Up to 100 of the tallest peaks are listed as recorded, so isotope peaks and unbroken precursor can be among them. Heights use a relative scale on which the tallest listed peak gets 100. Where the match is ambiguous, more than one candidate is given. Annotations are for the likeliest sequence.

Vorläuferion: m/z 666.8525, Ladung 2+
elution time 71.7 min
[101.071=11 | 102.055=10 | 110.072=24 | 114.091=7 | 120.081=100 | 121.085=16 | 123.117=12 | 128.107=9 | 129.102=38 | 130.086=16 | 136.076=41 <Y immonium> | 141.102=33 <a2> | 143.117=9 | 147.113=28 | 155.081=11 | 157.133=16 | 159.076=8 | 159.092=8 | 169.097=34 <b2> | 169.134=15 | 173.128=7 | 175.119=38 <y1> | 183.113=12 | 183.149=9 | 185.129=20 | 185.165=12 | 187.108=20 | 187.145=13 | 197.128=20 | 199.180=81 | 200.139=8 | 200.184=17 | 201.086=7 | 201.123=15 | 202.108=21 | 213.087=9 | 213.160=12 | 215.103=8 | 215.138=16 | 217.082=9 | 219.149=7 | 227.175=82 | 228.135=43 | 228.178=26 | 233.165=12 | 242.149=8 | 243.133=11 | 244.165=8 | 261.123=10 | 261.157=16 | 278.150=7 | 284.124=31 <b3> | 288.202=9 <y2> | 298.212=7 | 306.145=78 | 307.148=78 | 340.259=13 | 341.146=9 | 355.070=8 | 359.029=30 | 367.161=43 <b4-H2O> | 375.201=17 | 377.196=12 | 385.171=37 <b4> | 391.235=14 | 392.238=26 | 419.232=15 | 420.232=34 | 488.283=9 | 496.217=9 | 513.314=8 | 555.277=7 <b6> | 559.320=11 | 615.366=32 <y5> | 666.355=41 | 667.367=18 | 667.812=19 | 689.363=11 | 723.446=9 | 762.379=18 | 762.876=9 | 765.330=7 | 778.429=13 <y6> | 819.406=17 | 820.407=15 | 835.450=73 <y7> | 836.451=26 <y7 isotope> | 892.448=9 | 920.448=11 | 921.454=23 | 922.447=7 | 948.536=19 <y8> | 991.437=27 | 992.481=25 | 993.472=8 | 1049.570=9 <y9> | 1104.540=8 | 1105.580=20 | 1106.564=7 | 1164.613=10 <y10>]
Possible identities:
1) [Delta:H(2)C(2)]-AADTIGYPVMIR (prob. 85%)
2) none of these (prob. 15%)
Precursor error: -0.2 ppm; Share of listed intensity explained: 22%; Protein's organism: Mus musculus; Residues the ladder does not order: A1-A2, P8-M10

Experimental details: The sample derives from Mus musculus. Sample conditions: strain: C57BL/6; material: jejunum enterocytes. Digestion protease: trypsin. The spectra were recorded with HCD fragmentation.